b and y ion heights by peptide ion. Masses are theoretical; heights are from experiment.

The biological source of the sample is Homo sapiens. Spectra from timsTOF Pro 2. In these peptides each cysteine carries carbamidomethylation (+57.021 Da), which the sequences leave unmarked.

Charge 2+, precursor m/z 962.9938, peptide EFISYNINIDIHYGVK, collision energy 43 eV
277.118:100% = b2
303.203:84% = y3
390.202:21% = b3
466.266:95% = y4
477.234:36% = b4
603.325:66% = y5
640.298:79% = b5
716.409:17% = y6
754.341:64% = b6
831.436:83% = y7
867.425:47% = b7
1058.563:40% = y9
1171.647:53% = y10
1285.690:48% = y11

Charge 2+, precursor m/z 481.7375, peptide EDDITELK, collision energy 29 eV
260.197:34% = y2
360.104:27% = b3
389.239:23% = y3
490.287:100% = y4
574.235:18% = b5
603.371:56% = y5
718.398:24% = y6
833.425:26% = y7

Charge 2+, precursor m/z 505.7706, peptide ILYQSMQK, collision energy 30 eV
227.175:28% = b2
275.171:13% = y2
390.239:21% = b3
406.212:30% = y3
493.244:71% = y4
605.329:9% = b5
621.302:20% = y5
784.366:100% = y6
897.450:28% = y7

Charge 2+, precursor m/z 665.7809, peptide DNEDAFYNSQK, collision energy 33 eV
230.077:100% = b2
275.171:37% = y2
359.120:33% = b3
362.203:18% = y3
474.147:37% = b4
476.246:65% = y4
545.184:8% = b5
639.310:73% = y5
692.252:15% = b6
786.378:90% = y6
857.415:54% = y7
972.442:47% = y8
1101.485:16% = y9
1215.528:6% = y10

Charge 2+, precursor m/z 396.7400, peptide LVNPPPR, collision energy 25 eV
272.172:24% = y2
327.203:26% = b3
369.224:25% = y3
466.277:100% = y4
580.320:86% = y5
679.389:15% = y6

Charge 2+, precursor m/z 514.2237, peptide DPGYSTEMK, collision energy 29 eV
270.108:23% = b3
278.153:86% = y2
407.196:33% = y3
433.172:27% = b4
508.244:41% = y4
595.276:100% = y5
621.251:20% = b6
750.294:18% = b7
758.339:57% = y6
815.360:95% = y7
912.413:32% = y8

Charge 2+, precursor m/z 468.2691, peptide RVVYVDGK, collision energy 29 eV
256.177:44% = b2
319.161:27% = y3
355.245:39% = b3
518.309:100% = b4
581.293:35% = y5
617.377:61% = b5
680.361:9% = y6
732.404:99% = b6
779.430:39% = y7
789.425:44% = b7

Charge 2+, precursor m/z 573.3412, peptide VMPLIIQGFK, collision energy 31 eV
231.116:62% = b2
294.181:18% = y2
328.169:26% = b3
351.203:53% = y3
479.261:54% = y4
554.337:48% = b5
592.345:53% = y5
705.429:45% = y6
818.513:44% = y7
915.566:100% = y8

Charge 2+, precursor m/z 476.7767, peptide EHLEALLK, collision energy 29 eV
260.197:60% = y2
267.109:48% = b2
373.281:45% = y3
380.193:11% = b3
444.318:45% = y4
509.235:52% = b4
573.361:72% = y5
580.273:100% = b5
686.445:68% = y6
693.357:49% = b6
806.441:13% = b7

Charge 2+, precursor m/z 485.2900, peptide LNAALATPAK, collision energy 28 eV
218.150:31% = y2
228.134:12% = b2
299.171:9% = b3
315.203:100% = y3
370.208:14% = b4
416.250:6% = y4
487.287:39% = y5
600.372:85% = y6
671.409:34% = y7
742.446:20% = y8
752.430:11% = b8
856.489:25% = y9

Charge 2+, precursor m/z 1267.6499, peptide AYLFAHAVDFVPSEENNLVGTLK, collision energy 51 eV
260.197:85% = y2
348.192:45% = b3
361.245:74% = y3
418.266:100% = y4
495.260:51% = b4
517.334:47% = y5
566.297:19% = b5
630.419:85% = y6
703.356:53% = b6
774.393:77% = b7
873.462:21% = b8
988.489:60% = b9
1135.557:38% = b10
1234.625:72% = b11
1300.674:49% = y12
1399.743:19% = y13

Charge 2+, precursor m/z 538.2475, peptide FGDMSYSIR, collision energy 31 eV
205.097:19% = b2
288.203:17% = y2
320.124:79% = b3
375.235:34% = y3
451.165:16% = b4
538.197:9% = b5
538.298:100% = y4
625.330:72% = y5
756.371:62% = y6
871.398:51% = y7
928.419:78% = y8

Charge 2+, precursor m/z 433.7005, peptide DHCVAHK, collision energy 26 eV
253.093:84% = b2
284.172:97% = y2
355.209:62% = y3
413.124:56% = b3
454.277:34% = y4
512.192:91% = b4
583.229:76% = b5
614.308:100% = y5
720.288:90% = b6

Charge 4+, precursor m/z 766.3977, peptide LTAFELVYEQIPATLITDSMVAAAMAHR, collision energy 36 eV
328.668:68% = y6^2
514.255:44% = y4
585.293:64% = y5
656.330:15% = y6
727.367:62% = y7
743.879:52% = y14^2
794.403:59% = y15^2
826.435:100% = y8
878.448:15% = y17^2
937.503:15% = b8